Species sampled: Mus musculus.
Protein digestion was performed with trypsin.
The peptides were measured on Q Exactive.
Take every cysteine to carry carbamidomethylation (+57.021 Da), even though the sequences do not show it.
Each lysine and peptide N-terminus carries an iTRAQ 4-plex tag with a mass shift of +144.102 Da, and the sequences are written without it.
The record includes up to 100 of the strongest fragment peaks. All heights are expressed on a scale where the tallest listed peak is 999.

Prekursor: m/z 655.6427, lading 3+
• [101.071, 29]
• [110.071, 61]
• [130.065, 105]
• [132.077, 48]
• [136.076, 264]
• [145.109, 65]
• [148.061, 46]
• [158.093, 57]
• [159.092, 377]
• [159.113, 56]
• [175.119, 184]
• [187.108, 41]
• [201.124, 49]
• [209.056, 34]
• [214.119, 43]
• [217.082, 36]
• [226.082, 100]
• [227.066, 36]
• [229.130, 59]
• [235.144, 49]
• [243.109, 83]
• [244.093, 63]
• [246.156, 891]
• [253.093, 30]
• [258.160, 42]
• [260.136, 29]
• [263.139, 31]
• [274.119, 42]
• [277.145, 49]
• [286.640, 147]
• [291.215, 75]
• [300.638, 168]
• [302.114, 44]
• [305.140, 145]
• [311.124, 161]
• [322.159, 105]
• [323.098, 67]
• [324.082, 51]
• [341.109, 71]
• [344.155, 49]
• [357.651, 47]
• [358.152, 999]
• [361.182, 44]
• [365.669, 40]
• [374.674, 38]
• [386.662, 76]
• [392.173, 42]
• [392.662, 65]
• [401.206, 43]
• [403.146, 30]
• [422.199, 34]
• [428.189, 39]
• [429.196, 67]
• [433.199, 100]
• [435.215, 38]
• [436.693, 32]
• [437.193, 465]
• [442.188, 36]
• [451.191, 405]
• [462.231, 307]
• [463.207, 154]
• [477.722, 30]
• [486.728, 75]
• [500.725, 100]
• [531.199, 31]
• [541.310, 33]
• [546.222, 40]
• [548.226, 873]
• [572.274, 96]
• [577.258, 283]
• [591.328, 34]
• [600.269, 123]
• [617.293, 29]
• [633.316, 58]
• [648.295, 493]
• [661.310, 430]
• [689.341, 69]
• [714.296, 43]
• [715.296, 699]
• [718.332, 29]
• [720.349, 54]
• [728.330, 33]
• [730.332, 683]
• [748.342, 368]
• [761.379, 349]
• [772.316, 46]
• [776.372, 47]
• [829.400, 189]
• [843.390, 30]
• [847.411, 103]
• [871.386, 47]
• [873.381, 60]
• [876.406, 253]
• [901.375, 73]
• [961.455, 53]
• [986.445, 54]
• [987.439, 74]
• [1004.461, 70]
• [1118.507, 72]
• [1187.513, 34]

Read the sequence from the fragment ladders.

The precursor appears at m/z 655.6427 with charge 3+; its neutral mass is 1963.906 Da.

y ions read from the C-terminal end; the starting point is water plus a proton (19.018):
y1 175.119: +156.101 = R
y2 246.156: +71.037 = A
y3 361.182: +115.026 = D
y4 462.231: +101.049 = T
y5 577.258: +115.027 = D
y6 648.295: +71.037 = A
y7 761.379: +113.084 = L/I
y8 876.406: +115.027 = D
y9 1004.461: +128.055 = Q
y10 1118.507: +114.046 = N
MH+ - last y ion: 846.41 = unidentified residues

The b-ion series, read from the N-terminus, with a start of 1.007 (one proton):
b1 305.140: +304.133 = C(+57.02) with the terminal +144.10
b2 433.199: +128.059 = Q
b3 548.226: +115.027 = D
b4 661.310: +113.084 = L/I
b5 748.342: +87.032 = S
b6 847.411: +99.069 = V
b7 961.455: +114.044 = N

The peptide comes out as CQDLSVNQDLADTDAR, calculated mass 1963.903 Da. Caveat: nothing in these steps tells L from I.

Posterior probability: 0.99
Assignments: y2 (246.156), b3 (548.226), b5-18 (730.332), y6 (648.295), b4 (661.310), b5 (748.342), y7 (761.379), y4 (462.231), y5 (577.258), y8 (876.406), b6-18 (829.400), y1 (175.119), b1 (305.140), b6 (847.411), b2 (433.199), int. NQ (243.109), y9-17 (987.439), y10 (1118.507), y9 (1004.461), cleaved tag (145.109), int. QD (244.093), y2-17 (229.130), a4 (633.316), y1-17 (158.093), int. SV-28 (159.113), a5 (720.349), y9-18 (986.445), b7 (961.455), y3-17 (344.155), a1 (277.145), int. LS (201.124), y3 (361.182), int. VN (214.119), int. LADT (401.206), int. SV (187.108), int. DT (217.082), b9-17 (1187.513), b3-17 (531.199), int. ADTD (403.146), imm. Q (101.071)